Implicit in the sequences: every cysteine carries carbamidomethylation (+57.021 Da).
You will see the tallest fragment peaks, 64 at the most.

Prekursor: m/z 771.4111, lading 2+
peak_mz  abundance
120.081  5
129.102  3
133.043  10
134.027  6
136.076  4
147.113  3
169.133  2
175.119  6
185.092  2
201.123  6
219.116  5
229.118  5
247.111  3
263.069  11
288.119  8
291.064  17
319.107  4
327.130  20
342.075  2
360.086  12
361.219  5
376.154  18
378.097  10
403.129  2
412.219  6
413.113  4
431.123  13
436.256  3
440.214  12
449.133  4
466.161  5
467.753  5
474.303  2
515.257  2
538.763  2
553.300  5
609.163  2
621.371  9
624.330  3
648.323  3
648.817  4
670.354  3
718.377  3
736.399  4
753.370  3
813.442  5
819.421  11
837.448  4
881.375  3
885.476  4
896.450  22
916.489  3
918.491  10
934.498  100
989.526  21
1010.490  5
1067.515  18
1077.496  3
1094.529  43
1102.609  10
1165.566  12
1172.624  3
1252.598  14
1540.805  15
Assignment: (+26)-EGNLLAVTTADNGIK
Conf.: 0.90
Other possibilities: none
Calculated mass: 1540.8097 Da | Bond coverage: 7 of 14
Annotated peaks:
m/z 129.10: y1-H2O
m/z 147.11: y1
m/z 185.09: a2
m/z 288.12: TAD internal
m/z 327.13: b3
m/z 412.22: a4
m/z 440.21: b4
m/z 553.30: b5
m/z 624.33: b6
m/z 718.38: y7
m/z 819.42: y8
m/z 918.49: y9
m/z 989.53: y10
m/z 1094.53: b11-NH3
m/z 1102.61: y11

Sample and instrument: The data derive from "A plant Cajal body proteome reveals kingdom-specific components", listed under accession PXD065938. The sample is from Nicotiana benthamiana. Experimental condition: material: leaf nuclear fractions and isolated Cajal bodies; extract: fluorescence-activated sorted nuclei and particles, crosslink reversed; method: label-free, Orbitrap Exploris 480, top20 HCD; pooled peak list. Protease used: trypsin. Note that fragments of known charge are reported as if singly charged.